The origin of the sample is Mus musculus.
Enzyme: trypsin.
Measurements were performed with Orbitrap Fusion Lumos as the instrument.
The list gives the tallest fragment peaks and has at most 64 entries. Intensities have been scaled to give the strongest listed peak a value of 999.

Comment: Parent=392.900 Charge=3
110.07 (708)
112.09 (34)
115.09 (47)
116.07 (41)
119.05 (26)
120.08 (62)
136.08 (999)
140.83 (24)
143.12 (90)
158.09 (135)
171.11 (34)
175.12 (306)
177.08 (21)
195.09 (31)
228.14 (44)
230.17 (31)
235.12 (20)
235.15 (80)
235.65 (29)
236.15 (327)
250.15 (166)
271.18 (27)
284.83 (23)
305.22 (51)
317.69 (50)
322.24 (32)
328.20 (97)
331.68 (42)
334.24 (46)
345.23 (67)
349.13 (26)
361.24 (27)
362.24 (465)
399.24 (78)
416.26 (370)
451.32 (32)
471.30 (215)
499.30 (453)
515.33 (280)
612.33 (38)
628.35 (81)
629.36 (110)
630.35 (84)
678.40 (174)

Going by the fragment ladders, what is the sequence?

With a charge of 3+, the precursor at m/z 392.900 amounts to 1175.678 Da as a neutral molecule.

y series, read from the C-terminus, beginning at water plus a proton (19.018):
y1 175.12: +156.10 = R
y3 345.23: +170.11 = tentatively A + V, or G + L/I, order unknown
y4 416.26: +71.03 = A
y5 515.33: +99.07 = V
y6 678.40: +163.07 = Y
Gap from the last y ion to MH+: 498.29 = tentatively G + H, after taking off the terminal +304.21, order unknown

The b ladder begins at 1.007 (a proton) and is read from the N-terminus:
b1 362.24: +361.23 = G with the terminal +304.21
b2 499.30: +137.06 = H

Putting the steps together: [+304.2071]-GHYVA[170.11 Da]R. This is not a full sequence.

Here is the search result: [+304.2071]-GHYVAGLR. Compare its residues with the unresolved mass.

The gap of 170.11 is GL, calculated 170.106.
Calculated mass 1175.674 Da; observed 1175.678 Da.

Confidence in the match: 99%
Peak identities: 110.07 is imm. H, 112.09 is imm. R-NH3, 136.08 is imm. Y, 143.12 is internal VA-CO, 158.09 is y1-NH3, 171.11 is internal VA, 175.12 is y1, 228.14 is internal VAG, 250.15 is b2^2+, 271.18 is y2-NH3, 305.22 is whole tag, 328.20 is y3-NH3, 331.68 is b3^2+, 334.24 is a1, 345.23 is y3, 362.24 is b1, 399.24 is y4-NH3, 416.26 is y4, 471.30 is a2, 499.30 is b2, 515.33 is y5, 678.40 is y6